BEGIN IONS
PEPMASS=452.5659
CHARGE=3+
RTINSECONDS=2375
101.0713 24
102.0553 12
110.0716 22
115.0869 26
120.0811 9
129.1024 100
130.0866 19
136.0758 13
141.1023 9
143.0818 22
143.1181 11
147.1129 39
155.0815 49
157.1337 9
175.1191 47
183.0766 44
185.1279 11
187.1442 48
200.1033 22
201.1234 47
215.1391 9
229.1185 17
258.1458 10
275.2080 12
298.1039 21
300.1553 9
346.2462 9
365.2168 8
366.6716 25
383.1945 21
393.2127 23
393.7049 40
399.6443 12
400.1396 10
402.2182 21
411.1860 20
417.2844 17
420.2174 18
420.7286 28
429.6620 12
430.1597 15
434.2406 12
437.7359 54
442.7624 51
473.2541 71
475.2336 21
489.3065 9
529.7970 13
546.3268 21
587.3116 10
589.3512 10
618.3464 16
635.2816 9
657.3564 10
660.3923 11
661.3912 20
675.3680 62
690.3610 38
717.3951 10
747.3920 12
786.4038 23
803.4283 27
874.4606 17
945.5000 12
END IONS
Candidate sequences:
* [Glu->pyro-Glu]-EADLAAQEEAAKK (confidence 0.75)
Marked peaks:
147.1129	y1
275.2080	y2
346.2462	y3
417.2844	y4
546.3268	y5
675.3680	y6
803.4283	y7
402.2182	y7++
874.4606	y8
437.7359	y8++
945.5000	y9
473.2541	y9++
529.7970	y10++
587.3116	y11++
183.0766	b2
298.1039	b3
411.1860	b4
129.1024	y1-H2O
130.0866	y1-NH3
657.3564	y6-H2O
786.4038	y7-NH3
393.2127	y7-H2O++
393.7049	y7-NH3++
155.0815	a2
383.1945	a4
115.0869	internal-AA-CO
143.0818	internal-AA
157.1337	internal-LA-CO
185.1279	internal-LA
200.1033	internal-AQ
201.1234	internal-DL-CO
229.1185	internal-DL
300.1553	internal-ADL
101.0713	imm. Q
102.0553	imm. E

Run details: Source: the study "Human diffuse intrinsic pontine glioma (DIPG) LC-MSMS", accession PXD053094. organism=Homo sapiens. The sample: material: anti-Flag immunoprecipitate from whole-cell lysate; extract: Flag affinity pull-down, SDS-PAGE gel bands. Enzyme used for proteolysis: trypsin. Instrument used: Q Exactive HF. Fragmentation used: HCD.